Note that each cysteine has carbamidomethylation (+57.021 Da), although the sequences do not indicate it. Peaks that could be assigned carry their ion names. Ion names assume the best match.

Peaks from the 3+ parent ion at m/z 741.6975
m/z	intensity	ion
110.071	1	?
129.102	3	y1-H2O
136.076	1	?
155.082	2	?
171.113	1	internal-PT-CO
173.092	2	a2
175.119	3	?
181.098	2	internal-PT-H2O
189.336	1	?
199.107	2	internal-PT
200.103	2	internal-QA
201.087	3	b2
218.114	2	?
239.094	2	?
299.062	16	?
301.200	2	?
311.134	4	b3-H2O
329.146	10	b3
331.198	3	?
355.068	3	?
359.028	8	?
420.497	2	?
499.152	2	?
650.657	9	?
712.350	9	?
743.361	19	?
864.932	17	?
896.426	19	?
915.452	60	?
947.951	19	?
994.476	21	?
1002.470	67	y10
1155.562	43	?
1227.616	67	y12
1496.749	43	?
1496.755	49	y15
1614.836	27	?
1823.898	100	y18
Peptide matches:
#1 AEQAPTEPATPKPEAPSTSGEK - 90%
Elemental formula: C94H151N25O37; Calculated mass: 2222.0703 Da; Bonds covered: 6 of 21; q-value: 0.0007; Taxon: Chlamydomonas reinhardtii; Neutral mass: 2222.071 Da; Order not fixed by the main ion series: A1-E2, P5-E7, P8-T10, P11-K12, P13-K22

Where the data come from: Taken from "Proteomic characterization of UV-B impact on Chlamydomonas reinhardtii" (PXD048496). Taxonomy: Chlamydomonas reinhardtii. Enzymatic digestion was performed using trypsin. For these measurements the instrument was Q Exactive HF.